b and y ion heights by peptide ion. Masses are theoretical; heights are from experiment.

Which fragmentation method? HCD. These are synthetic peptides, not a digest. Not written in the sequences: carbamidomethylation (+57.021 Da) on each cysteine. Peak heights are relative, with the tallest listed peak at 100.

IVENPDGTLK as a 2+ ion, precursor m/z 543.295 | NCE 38
147.113 15 y1
213.160 45 b2
260.197 10 y2
315.676 8 y6(2+)
342.202 5 b3
361.245 8 y3
418.266 47 y4
456.245 8 b4
533.293 14 y5
630.346 100 y6
744.389 29 y7
873.431 57 y8
972.500 22 y9

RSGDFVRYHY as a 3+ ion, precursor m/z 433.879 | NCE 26
182.081 23 y1
319.140 3 y2
409.717 15 b7(2+)
416.189 28 b4
442.724 24 y6(2+)
491.249 19 b8(2+)
559.778 100 b9(2+)
563.257 8 b5
572.265 2 y9(2+)
638.305 4 y4
737.373 3 y5
1143.522 1 y9

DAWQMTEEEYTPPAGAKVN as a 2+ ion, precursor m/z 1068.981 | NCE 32
187.071 2 b2
360.224 8 y3
373.151 17 b3
488.283 5 y5
501.209 10 b4
632.250 7 b5
656.373 8 y7
733.297 2 b6
753.425 100 y8
854.473 13 y9
1017.536 4 y10
1146.579 3 y11
1275.622 3 y12
1404.664 2 y13
1505.712 2 y14

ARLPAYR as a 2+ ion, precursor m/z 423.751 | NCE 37
175.119 56 y1
219.645 2 b4(2+)
228.146 29 b2
253.640 16 y4(2+)
255.163 1 b5(2+)
310.182 2 y5(2+)
338.182 6 y2
341.230 19 b3
388.232 5 y6(2+)
409.219 12 y3
438.282 3 b4
506.272 100 y4
509.319 52 b5
619.356 45 y5
672.383 11 b6

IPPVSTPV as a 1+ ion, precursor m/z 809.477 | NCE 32
211.144 38 b2
215.139 17 y2
308.197 17 b3
316.187 6 y3
407.265 25 b4
494.297 9 b5
595.345 30 b6
599.340 10 y6
692.398 1 b7
696.393 100 y7

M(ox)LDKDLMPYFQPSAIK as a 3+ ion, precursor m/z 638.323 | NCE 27
147.113 28 y1
260.197 4 y2
261.127 20 b2
366.683 3 b6(2+)
432.204 11 b7(2+)
515.319 47 y5
525.785 100 y9(2+)
591.305 7 y10(2+)
619.276 7 b5
643.377 12 y6
732.360 52 b6
790.446 56 y7
863.400 60 b7
883.463 6 y15(2+)
953.509 20 y8
1050.562 67 y9
1123.516 5 b9
1270.585 3 b10

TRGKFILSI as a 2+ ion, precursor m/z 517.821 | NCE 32
132.102 25 y1
219.134 100 y2
258.156 6 b2
295.674 6 b5(2+)
315.178 1 b3
332.218 10 y3
352.216 40 b6(2+)
408.758 28 b7(2+)
443.272 37 b4
445.302 1 y4
452.274 23 b8(2+)
590.341 36 b5
703.425 93 b6
720.465 1 y6
777.487 1 y7
816.509 64 b7
903.541 9 b8